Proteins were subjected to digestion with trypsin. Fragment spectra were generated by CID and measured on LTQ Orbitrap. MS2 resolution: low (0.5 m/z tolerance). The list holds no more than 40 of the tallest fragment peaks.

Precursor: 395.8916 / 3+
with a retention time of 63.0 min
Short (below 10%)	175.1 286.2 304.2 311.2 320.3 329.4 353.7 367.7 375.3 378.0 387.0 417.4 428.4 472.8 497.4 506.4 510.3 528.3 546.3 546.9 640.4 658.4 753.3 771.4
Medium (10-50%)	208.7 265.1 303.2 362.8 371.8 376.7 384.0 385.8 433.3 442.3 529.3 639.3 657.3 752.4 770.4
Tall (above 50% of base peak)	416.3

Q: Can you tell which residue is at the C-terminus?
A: R, arginine.

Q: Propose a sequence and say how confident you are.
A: {"ERLEEIIQR": "99%"}

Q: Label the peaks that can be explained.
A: 175.1: y1, 303.2: y2, 416.3: y3, 208.7: y3 2+, 529.3: y4, 528.3: b4, 657.3: b5, 329.4: b5 2+, 770.4: b6, 385.8: b6 2+, 442.3: b7 2+, 506.4: b8 2+, 510.3: b4-H2O, 639.3: b5-H2O, 752.4: b6-H2O, 376.7: b6-H2O 2+, 433.3: b7-H2O 2+, 265.1: y4 2+ or b4 2+, 417.4: y3 M+1, 771.4: b6 M+1

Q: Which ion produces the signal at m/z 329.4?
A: The peak at m/z 329.4 is assigned to b5 2+, which represents the first 5 residues (ERLEE), charge 2+.

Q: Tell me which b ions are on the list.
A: b4, b5, b6, b7 and b8.

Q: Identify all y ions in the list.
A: y1, y2, y3 and y4.

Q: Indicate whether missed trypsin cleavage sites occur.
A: 1 left uncut: after R2.